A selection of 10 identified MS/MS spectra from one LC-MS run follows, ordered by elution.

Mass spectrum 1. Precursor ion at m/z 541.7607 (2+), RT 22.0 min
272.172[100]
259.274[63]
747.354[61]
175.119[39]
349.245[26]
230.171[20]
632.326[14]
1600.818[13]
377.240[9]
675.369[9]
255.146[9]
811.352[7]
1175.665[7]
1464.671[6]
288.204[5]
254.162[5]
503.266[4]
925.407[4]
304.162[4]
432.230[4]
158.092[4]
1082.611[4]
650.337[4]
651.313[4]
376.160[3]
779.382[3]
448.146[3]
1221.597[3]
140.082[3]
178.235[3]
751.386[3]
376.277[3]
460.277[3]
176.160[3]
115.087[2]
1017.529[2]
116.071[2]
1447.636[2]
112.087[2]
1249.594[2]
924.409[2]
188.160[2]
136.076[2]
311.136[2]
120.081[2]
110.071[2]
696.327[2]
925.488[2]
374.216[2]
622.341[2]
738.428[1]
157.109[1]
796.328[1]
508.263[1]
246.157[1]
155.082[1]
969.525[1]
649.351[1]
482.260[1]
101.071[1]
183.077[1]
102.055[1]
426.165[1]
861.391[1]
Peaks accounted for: 112.087 (immonium R-NH3) | 120.081 (immonium F) | 157.109 (y1-H2O) | 158.092 (y1-NH3) | 175.119 (y1) | 230.171 (cleaved tag) | 254.162 (y2-H2O) | 255.146 (y2-NH3) | 272.172 (y2) | 349.245 (a1) | 377.240 (b1) | 460.277 (b2-CH4SO) | 632.326 (b4-CH4SO) | 696.327 (b4) | 747.354 (b5-CH4SO) | 811.352 (b5)
ID: (tmt)-FM(ox)GDDPR
Match probability: 98%
Other candidates: none found
Monoisotopic mass: 1081.5065 Da; Mass error: +0.3 ppm; Order not fixed by the main ion series: M2-D4

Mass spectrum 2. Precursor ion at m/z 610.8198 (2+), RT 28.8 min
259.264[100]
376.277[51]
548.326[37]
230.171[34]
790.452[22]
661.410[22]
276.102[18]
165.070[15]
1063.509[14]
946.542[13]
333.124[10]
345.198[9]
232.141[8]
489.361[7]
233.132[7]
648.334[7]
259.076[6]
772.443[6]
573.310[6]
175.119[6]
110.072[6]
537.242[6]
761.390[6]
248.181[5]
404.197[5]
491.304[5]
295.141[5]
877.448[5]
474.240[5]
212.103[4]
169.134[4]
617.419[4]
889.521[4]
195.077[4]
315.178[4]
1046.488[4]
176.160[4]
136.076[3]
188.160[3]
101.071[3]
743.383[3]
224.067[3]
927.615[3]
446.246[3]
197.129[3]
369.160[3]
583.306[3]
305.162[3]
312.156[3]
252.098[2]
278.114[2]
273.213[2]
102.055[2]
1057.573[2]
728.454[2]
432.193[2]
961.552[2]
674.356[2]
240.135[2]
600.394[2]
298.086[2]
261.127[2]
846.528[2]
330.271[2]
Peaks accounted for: 102.055 (immonium E) | 175.119 (y1) | 230.171 (cleaved tag) | 232.141 (y2) | 345.198 (b1) | 573.310 (b3) | 648.334 (y6) | 674.356 (b4) | 743.383 (b5-H2O) | 761.390 (b5)
ID: (tmt)-DLDTSVEGR
Match probability: 90%
Other candidates: none found
Monoisotopic mass: 1219.6247 Da; Mass error: +0.3 ppm; Order not fixed by the main ion series: L2-D3, V6-E7

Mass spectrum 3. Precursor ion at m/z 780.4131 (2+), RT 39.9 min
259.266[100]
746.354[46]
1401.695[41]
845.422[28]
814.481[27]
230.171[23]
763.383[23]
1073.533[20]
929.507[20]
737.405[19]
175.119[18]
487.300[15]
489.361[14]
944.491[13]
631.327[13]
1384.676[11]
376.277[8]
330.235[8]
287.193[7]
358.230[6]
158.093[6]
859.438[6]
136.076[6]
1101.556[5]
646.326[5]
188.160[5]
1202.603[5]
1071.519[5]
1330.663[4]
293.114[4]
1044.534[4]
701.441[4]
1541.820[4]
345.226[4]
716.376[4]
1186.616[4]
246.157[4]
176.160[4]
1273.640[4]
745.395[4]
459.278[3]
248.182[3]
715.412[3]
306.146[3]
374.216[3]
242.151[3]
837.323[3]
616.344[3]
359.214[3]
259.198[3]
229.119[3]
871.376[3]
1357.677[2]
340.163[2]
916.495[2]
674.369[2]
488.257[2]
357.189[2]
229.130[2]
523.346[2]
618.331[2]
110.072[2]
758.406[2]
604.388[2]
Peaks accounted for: 158.093 (y1-NH3) | 175.119 (y1) | 229.119 (int(VE)) | 229.130 (y2-NH3) | 230.171 (cleaved tag) | 242.151 (int(LQ)) | 246.157 (y2) | 259.198 (a1) | 287.193 (b1) | 330.235 (a2) | 357.189 (y3-NH3) | 358.230 (b2) | 374.216 (y3) | 459.278 (b3) | 487.300 (y4) | 616.344 (y5) | 631.327 (b5) | 715.412 (y6) | 746.354 (b6) | 814.481 (y7) | 845.422 (b7) | 916.495 (a8) | 929.507 (y8) | 944.491 (b8) | 1044.534 (y9) | 1073.533 (b9) | 1101.556 (y10) | 1186.616 (b10) | 1202.603 (y11) | 1273.640 (y12)
ID: (tmt)-GATGDDVVELQAR
Match probability: 99%
Other candidates: none found
Monoisotopic mass: 1558.8154 Da; Mass error: -2.4 ppm; Order not fixed by the main ion series: none

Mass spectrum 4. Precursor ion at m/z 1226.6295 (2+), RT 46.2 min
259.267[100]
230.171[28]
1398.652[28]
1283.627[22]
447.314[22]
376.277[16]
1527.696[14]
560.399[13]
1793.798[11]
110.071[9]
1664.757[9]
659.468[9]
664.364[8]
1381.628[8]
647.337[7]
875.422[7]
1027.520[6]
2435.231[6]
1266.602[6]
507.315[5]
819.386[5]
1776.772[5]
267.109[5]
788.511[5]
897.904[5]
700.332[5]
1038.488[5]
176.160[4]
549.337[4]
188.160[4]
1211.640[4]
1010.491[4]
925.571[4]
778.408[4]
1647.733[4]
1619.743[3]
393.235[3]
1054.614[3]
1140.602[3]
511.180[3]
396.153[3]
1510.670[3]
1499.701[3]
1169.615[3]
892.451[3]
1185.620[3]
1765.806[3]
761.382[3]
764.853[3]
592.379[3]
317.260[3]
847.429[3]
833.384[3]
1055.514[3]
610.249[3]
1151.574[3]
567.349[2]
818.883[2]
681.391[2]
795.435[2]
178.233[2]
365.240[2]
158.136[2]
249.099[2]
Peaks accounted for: 110.071 (immonium H) | 230.171 (cleaved tag) | 249.099 (int(EH-H2O)) | 267.109 (int(EH)) | 365.240 (a1) | 376.277 (y1) | 393.235 (b1) | 396.153 (int(EHE)) | 447.314 (y2) | 511.180 (int(DEHE)) | 549.337 (b2) | 560.399 (y3) | 647.337 (b3-NH3) | 659.468 (y4) | 664.364 (b3) | 761.382 (b4-NH3) | 778.408 (b4) | 788.511 (y5) | 875.422 (b5-NH3) | 892.451 (b5) | 925.571 (y6) | 1027.520 (a6) | 1038.488 (b6-NH3) | 1054.614 (y7) | 1055.514 (b6) | 1151.574 (b7-NH3) | 1266.602 (b8-NH3) | 1283.627 (b8) | 1381.628 (b9-NH3) | 1398.652 (b9) | 1499.701 (a10) | 1510.670 (b10-NH3) | 1527.696 (b10) | 1647.733 (b11-NH3) | 1664.757 (b11) | 1765.806 (a12) | 1776.772 (b12-NH3) | 1793.798 (b12)
ID: (tmt)-YRDNNYLDDEHEVIAK(tmt)
Match probability: 99%
Other candidates: none found
Monoisotopic mass: 2451.2436 Da; Mass error: +0.3 ppm; Order not fixed by the main ion series: L7-D8

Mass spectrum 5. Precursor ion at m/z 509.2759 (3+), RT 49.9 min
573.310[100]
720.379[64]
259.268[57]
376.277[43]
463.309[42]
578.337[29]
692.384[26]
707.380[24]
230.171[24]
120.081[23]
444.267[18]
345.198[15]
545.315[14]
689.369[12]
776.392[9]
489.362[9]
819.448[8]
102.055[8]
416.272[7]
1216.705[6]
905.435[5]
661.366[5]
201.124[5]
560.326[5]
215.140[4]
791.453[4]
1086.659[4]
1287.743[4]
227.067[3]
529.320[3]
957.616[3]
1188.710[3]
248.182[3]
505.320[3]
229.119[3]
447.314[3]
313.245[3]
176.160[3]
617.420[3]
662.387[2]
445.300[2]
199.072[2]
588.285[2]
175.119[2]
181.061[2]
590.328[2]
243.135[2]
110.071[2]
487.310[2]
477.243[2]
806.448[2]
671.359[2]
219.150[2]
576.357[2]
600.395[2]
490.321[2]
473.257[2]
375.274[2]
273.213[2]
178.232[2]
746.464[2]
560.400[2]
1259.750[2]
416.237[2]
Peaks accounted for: 102.055 (immonium E) | 120.081 (immonium F) | 201.124 (int(VE-CO)) | 229.119 (int(VE)) | 230.171 (cleaved tag) | 345.198 (b1) | 376.277 (y1) | 416.272 (a2) | 444.267 (b2) | 445.300 (y2-H2O) | 463.309 (y2) | 545.315 (a3) | 560.326 (y3-H2O) | 573.310 (b3) | 578.337 (y3) | 689.369 (y4-H2O) | 692.384 (a4) | 707.380 (y4) | 720.379 (b4) | 791.453 (a5) | 806.448 (y5) | 819.448 (b5)
ID: (tmt)-DVEFVEDSK(tmt)
Match probability: 99%
Other candidates: none found
Monoisotopic mass: 1524.8077 Da; Mass error: -1.2 ppm; Order not fixed by the main ion series: none

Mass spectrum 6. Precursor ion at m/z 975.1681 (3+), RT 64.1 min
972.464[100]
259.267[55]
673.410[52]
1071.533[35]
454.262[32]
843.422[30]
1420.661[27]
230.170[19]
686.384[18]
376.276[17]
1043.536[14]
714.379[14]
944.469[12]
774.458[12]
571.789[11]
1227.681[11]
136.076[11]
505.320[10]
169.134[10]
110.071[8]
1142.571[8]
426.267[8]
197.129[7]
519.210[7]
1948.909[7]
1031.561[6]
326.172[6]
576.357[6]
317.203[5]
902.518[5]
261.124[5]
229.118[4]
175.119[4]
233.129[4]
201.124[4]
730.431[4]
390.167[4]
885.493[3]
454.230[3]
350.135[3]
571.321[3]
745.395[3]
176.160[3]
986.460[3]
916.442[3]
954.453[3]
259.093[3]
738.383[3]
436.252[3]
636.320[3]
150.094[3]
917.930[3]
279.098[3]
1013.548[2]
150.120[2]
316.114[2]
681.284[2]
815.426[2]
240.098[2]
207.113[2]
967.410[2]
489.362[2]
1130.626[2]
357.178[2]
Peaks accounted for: 110.071 (immonium H) | 136.076 (immonium Y) | 169.134 (int(PV-CO)) | 197.129 (int(PV)) | 201.124 (int(EV-CO)) | 229.118 (int(EV)) | 230.170 (cleaved tag) | 233.129 (int(PY-CO)) | 259.093 (int(EE)) | 261.124 (int(PY)) | 279.098 (int(YD)) | 317.203 (b1) | 326.172 (int(PVE)) | 350.135 (int(AYD)) | 357.178 (int(VEQ)) | 376.276 (y1) | 390.167 (int(PYE)) | 426.267 (a2) | 436.252 (b2-H2O) | 454.230 (int(PVEQ)) | 454.262 (b2) | 505.320 (y2) | 519.210 (int(PYEE)) | 571.789 (b8^2+) | 576.357 (y3) | 673.410 (y4) | 686.384 (a4) | 714.379 (b4) | 774.458 (y5) | 815.426 (a5) | 843.422 (b5) | 885.493 (y6-NH3) | 902.518 (y6) | 944.469 (a6) | 954.453 (b6-H2O) | 972.464 (b6) | 1013.548 (y7-H2O) | 1031.561 (y7) | 1043.536 (a7) | 1071.533 (b7) | 1130.626 (y8) | 1142.571 (b8) | 1227.681 (y9) | 1420.661 (b10)
ID: (tmt)-SHPYEEVAYDIYPVEQTPAEK(tmt)
Match probability: 90%
Other candidates: none found
Monoisotopic mass: 2922.4693 Da; Mass error: +4.5 ppm; Order not fixed by the main ion series: P3-Y4, Y9-D10, I11-Y12

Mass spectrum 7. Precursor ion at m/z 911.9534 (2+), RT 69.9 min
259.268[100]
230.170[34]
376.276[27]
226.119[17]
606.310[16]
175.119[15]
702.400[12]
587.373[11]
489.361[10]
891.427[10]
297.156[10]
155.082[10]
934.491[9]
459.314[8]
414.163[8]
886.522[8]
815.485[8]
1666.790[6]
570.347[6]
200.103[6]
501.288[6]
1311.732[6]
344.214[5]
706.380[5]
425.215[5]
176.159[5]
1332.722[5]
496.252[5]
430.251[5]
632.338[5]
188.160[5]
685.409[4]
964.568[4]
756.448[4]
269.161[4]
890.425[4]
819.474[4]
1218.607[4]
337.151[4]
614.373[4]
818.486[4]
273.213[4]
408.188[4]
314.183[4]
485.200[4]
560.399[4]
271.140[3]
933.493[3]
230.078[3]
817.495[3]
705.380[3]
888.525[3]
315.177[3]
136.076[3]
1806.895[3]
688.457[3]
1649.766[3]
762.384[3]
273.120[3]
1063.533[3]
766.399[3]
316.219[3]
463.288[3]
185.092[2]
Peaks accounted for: 175.119 (y1) | 230.170 (cleaved tag) | 273.120 (y2-NH3) | 316.219 (a1) | 344.214 (b1) | 463.288 (a2) | 606.310 (b3) | 632.338 (y6) | 705.380 (b4) | 890.425 (y8) | 933.493 (b6)
ID: (tmt)-NFDVLDEETGLADR
Match probability: 90%
Other candidates: none found
Monoisotopic mass: 1821.8948 Da; Mass error: -1.4 ppm; Order not fixed by the main ion series: F2-D3, L5-D6, T9-D13

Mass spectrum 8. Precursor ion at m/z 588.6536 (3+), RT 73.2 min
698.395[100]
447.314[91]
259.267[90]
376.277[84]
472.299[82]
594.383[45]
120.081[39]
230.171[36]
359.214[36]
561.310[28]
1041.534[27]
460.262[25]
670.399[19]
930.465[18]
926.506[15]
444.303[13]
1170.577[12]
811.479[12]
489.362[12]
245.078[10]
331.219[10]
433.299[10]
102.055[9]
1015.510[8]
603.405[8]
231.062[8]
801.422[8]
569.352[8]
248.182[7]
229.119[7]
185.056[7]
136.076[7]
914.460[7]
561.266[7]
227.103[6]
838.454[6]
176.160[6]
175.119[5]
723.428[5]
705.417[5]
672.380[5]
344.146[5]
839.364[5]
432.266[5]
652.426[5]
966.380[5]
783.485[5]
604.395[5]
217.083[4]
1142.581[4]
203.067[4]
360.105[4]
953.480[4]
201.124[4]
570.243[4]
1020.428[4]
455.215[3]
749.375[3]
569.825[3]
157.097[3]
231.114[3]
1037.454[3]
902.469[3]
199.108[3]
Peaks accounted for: 102.055 (immonium E) | 120.081 (immonium F) | 199.108 (int(PE-CO)) | 201.124 (int(LD-CO)) | 203.067 (int(DD-CO)) | 217.083 (int(DE-CO)) | 227.103 (int(PE)) | 229.119 (int(LD)) | 230.171 (cleaved tag) | 231.062 (int(DD)) | 245.078 (int(DE)) | 331.219 (a1) | 344.146 (int(LDD)) | 359.214 (b1) | 360.105 (int(DDE)) | 376.277 (y1) | 444.303 (a2) | 447.314 (y2) | 455.215 (int(PELD)) | 472.299 (b2) | 569.352 (b3) | 570.243 (int(PELDD)) | 594.383 (y3) | 670.399 (a4) | 698.395 (b4) | 705.417 (y4-H2O) | 723.428 (y4) | 783.485 (a5) | 811.479 (b5) | 838.454 (y5) | 926.506 (b6) | 953.480 (y6) | 1041.534 (b7) | 1142.581 (a8) | 1170.577 (b8)
ID: (tmt)-ELPELDDEFAK(tmt)
Match probability: 99%
Other candidates: none found
Monoisotopic mass: 1762.9395 Da; Mass error: -0.3 ppm; Order not fixed by the main ion series: none
Probably mixed in: (tmt)-LEAEEEIAYIK(tmt) (3+, m/z 589.34): 489.362 (y2) | 652.426 (y3) | 672.380 (b4) | 801.422 (b5) | 930.465 (b6)

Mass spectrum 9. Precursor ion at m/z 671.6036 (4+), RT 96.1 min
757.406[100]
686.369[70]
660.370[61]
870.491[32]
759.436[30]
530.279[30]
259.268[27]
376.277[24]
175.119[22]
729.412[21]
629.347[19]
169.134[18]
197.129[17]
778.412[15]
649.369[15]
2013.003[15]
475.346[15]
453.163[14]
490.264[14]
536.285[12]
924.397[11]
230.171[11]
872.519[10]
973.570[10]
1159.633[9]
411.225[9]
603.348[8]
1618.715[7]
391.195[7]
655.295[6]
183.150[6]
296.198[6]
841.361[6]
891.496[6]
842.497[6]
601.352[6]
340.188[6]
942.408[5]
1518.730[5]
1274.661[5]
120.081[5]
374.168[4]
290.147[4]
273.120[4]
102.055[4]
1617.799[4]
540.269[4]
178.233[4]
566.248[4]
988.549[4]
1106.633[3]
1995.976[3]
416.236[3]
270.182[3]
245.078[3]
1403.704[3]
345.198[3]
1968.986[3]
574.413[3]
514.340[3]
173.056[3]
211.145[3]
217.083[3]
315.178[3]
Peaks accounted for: 102.055 (immonium E) | 169.134 (int(PV-CO)) | 173.056 (int(DG)) | 175.119 (y1) | 183.150 (int(IP-CO)) | 197.129 (int(PV)) | 211.145 (int(IP)) | 217.083 (int(TD)) | 230.171 (cleaved tag) | 245.078 (int(DE)) | 270.182 (int(LVG)) | 273.120 (y2-NH3) | 290.147 (y2) | 296.198 (int(PVV)) | 345.198 (b1) | 374.168 (y3-NH3) | 391.195 (y3) | 411.225 (int(PVVD)) | 416.236 (b2) | 490.264 (y4) | 530.279 (b3) | 540.269 (int(PVVDE)) | 601.352 (a4) | 603.348 (y5) | 629.347 (b4) | 655.295 (int(PVVDED)) | 660.370 (y6) | 686.369 (b5) | 729.412 (a6) | 757.406 (b6) | 759.436 (y7) | 842.497 (a7) | 870.491 (b7) | 872.519 (y8) | 973.570 (y9) | 1159.633 (y11) | 1274.661 (y12) | 1403.704 (y13) | 1518.730 (y14) | 1617.799 (y15)
ID: (tmt)-DANVGAIPVVDEDGETLVGIVTDR
Match probability: 99%
Other candidates: none found
Monoisotopic mass: 2682.3915 Da; Mass error: -2.3 ppm; Order not fixed by the main ion series: P8-V9, G14-E15

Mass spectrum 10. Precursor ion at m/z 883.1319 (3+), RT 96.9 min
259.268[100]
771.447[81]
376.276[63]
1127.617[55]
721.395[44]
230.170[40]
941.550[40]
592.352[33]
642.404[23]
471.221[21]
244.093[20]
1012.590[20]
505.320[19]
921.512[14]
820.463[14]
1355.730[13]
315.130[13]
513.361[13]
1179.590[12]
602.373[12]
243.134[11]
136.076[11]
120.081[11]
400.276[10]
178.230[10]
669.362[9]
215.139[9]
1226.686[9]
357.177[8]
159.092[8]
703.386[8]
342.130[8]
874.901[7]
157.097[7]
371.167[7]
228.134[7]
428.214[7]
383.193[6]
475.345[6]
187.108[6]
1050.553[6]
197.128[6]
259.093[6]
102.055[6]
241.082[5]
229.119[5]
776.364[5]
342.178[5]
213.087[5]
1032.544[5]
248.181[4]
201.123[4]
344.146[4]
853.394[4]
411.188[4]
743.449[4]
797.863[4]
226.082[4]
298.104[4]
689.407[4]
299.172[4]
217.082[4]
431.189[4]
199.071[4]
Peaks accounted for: 102.055 (immonium E) | 199.071 (int(ES-H2O)) | 201.123 (int(TV)) | 215.139 (int(LE-CO)) | 217.082 (int(ES)) | 229.119 (int(VE)) | 230.170 (cleaved tag) | 241.082 (int(EE-H2O)) | 243.134 (int(LE)) | 244.093 (int(GAD)) | 259.093 (int(EE)) | 344.146 (int(DVE)) | 357.177 (int(IGAD)) | 376.276 (y1) | 400.276 (b2) | 505.320 (y2) | 513.361 (b3) | 592.352 (y3) | 642.404 (b4) | 703.386 (y4-H2O) | 721.395 (y4) | 743.449 (a5) | 771.447 (b5) | 820.463 (y5) | 921.512 (y6) | 941.550 (b7) | 1012.590 (b8) | 1032.544 (y7-H2O) | 1050.553 (y7) | 1127.617 (b9) | 1179.590 (y8) | 1226.686 (b10) | 1355.730 (b11)
ID: (tmt)-AVLEEIGADVEIEETVESEK(tmt)
Match probability: 99%
Other candidates: none found
Monoisotopic mass: 2646.3893 Da; Mass error: -5.8 ppm; Order not fixed by the main ion series: A1-V2, I6-G7

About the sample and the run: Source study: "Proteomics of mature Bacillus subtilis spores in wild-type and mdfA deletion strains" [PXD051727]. Source organism: Bacillus subtilis PY79. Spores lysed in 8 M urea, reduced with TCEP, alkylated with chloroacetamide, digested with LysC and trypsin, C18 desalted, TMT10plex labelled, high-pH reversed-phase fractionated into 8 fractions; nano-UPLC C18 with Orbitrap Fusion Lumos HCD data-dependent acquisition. Sample details: strain: PY79; material: mature spores; extract: high pH reversed-phase peptide fraction; fraction: 1. The digest was prepared with trypsin.